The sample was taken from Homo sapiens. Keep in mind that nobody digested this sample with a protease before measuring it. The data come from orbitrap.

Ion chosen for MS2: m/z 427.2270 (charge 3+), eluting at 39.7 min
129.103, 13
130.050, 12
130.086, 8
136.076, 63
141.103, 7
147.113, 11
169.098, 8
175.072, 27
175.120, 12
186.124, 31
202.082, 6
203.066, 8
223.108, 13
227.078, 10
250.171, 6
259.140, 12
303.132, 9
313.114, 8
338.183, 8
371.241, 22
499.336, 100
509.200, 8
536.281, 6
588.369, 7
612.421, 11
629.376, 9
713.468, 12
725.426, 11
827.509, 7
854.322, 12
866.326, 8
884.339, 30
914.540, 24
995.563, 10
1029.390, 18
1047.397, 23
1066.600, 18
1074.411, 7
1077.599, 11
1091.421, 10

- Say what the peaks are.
  y1 at 147.113 | y4 at 499.336 | y4²⁺ at 250.171 | y5 at 612.421 | y6 at 713.468 | y7 at 827.509 | y8 at 914.540 | y9 at 1077.599 | b2 at 203.066 | y1-H2O at 129.103 | y1-NH3 at 130.086 | a2 at 175.072 | SN internal at 202.082 | SNT internal at 303.132 | Y immonium at 136.076

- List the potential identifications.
  #1 DSYSNTLPVRK (prob. 99%)

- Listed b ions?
  b2.

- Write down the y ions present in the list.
  y1, y4, y5, y6, y7, y8 and y9.

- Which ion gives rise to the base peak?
  m/z 499.336 is labelled y4, which refers to the last 4 residues (PVRK), charge 1+.